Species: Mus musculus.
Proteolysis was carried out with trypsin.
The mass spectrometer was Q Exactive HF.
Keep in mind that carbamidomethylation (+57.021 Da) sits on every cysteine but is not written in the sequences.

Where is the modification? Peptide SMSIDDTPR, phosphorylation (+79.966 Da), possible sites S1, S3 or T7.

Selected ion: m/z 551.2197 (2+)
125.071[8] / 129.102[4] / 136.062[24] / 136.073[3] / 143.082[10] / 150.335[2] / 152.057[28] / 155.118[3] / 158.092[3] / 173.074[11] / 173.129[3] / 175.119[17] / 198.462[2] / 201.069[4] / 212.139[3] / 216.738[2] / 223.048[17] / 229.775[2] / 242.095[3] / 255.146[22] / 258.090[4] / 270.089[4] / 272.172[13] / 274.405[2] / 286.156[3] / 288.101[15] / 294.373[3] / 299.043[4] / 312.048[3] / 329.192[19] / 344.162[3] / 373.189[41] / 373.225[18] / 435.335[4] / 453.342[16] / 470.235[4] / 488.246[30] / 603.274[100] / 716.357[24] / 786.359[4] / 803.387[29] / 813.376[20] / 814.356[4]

Agreement with b2 at 299.043 and y7 at 803.387 is found for S1 but not for S3. y4 at 488.246, y5 at 603.274 and y7 at 803.387 will fit S1 but will not fit T7. The answer is S1, corresponding to S(+79.97)MSIDDTPR.

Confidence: 99%
Peak assignments: y1 (175.12), y2 (272.17), y4 (488.25), y5 (603.27), y6 (716.36), y7 (803.39), b2 (299.04), y1-NH3 (158.09), y2-NH3 (255.15), y4-H2O (470.24), y7-NH3 (786.36), b2-H3PO4 (201.07), b3-H3PO4 (288.10)